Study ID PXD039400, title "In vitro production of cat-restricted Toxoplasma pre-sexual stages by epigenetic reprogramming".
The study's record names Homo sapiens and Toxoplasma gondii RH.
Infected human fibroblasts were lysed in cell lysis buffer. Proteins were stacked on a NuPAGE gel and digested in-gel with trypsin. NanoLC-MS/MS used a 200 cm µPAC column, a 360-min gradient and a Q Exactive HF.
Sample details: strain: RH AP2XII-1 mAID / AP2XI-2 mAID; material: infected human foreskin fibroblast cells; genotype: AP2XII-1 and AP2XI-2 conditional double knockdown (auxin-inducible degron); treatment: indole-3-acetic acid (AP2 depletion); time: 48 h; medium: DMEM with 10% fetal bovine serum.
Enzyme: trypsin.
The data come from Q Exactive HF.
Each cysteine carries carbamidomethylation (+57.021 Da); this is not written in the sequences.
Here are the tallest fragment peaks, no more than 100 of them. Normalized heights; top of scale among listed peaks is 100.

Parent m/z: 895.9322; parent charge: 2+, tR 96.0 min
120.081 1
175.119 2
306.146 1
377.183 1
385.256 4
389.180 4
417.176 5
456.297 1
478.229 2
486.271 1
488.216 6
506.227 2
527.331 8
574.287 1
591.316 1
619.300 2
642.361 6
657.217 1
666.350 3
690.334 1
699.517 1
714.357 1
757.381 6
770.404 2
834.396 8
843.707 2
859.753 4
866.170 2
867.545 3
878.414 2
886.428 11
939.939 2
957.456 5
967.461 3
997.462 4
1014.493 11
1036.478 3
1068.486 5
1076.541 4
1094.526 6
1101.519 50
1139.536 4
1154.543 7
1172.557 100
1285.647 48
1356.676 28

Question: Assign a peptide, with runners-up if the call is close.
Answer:
- ETGFAIASQEDDAAPLR (confidence 99%)

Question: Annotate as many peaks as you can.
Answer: 120.081: imm F, 175.119: y1, 306.146: int TGF, 377.183: int TGFA, 385.256: y3, 417.176: b4-H2O, 456.297: y4, 478.229: a5, 488.216: b5-H2O, 506.227: b5, 527.331: y5, 591.316: a6, 619.300: b6, 642.361: y6, 690.334: b7, 757.381: y7, 886.428: y8, 997.462: y9-NH3, 1014.493: y9, 1101.519: y10, 1154.543: y11-H2O, 1172.557: y11, 1285.647: y12, 1356.676: y13

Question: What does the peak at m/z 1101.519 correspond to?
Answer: Assignment for m/z 1101.519: y10, i.e. the last 10 residues (SQEDDAAPLR), charge 1+.

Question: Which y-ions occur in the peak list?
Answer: y1, y3, y4, y5, y6, y7, y8, y9, y10, y11, y12 and y13.

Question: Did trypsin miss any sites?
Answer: No missed cleavages.